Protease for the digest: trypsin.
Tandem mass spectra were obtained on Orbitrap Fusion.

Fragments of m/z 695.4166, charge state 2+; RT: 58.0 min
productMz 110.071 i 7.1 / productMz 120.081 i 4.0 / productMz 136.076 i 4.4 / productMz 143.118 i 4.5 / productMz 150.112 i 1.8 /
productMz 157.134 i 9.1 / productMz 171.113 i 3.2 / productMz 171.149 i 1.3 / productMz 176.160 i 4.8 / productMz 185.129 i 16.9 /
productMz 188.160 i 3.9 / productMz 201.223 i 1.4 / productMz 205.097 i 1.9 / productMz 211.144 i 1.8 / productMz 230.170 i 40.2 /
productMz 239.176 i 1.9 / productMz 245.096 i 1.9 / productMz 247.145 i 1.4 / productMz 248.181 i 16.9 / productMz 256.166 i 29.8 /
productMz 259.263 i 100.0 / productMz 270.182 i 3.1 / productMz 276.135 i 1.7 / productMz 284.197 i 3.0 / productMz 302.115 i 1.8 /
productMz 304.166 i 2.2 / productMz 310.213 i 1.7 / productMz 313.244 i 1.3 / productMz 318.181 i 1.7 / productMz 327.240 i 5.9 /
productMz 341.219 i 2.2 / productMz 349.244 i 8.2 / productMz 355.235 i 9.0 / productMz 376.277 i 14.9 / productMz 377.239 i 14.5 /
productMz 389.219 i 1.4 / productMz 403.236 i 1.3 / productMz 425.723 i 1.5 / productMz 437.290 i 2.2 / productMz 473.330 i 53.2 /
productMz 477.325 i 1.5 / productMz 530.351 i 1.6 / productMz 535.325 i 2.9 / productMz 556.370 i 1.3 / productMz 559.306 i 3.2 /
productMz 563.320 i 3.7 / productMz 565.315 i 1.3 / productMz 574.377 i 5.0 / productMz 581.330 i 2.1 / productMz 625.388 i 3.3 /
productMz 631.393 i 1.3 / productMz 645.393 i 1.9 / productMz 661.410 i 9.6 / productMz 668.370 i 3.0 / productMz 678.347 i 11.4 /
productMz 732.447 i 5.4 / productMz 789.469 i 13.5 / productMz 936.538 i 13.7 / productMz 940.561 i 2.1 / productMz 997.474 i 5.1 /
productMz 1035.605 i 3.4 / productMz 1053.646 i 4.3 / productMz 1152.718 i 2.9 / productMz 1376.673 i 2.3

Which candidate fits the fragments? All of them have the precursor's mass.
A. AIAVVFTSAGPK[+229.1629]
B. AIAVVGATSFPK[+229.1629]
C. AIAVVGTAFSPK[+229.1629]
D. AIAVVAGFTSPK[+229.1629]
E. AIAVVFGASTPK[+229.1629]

Selected: E, AIAVVFGASTPK[+229.1629]. b and y ions matched: 9 for A, 7 for B, 7 for C, 8 for D and 11 for E.

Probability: 99%
Explained peaks:
y1	376.277
y2	473.330
y3	574.377
y4	661.410
y5	732.447
y6	789.469
y7	936.538
y8	1035.605
b2	185.129
b3	256.166
b4	355.235
y3-H2O	556.370
a2	157.134
a4	327.240
internal AVV	270.182
internal FGA	276.135
internal IAV	284.197
internal VFG	304.166
internal VVFG	403.236
imm F	120.081
whole tag	230.170